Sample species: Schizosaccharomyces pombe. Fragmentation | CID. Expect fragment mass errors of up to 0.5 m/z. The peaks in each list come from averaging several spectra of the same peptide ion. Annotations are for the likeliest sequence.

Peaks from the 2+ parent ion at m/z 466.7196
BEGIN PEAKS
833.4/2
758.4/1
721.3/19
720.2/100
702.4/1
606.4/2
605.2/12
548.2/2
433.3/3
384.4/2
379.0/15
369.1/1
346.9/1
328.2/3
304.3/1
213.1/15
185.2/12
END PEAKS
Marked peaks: y6 = 720.2; y6+i = 721.3; b2 = 213.1; y5 = 605.2; a2 = 185.2; y3 = 433.3; b3 = 328.2; y4 = 548.2; y2 = 304.3; b7 = 758.4
Possible sequences:
  VIDGDEER (confidence 99%)
PTMs: none
Elemental formula: C37H61N11O17
Order taken from the database: V1-I2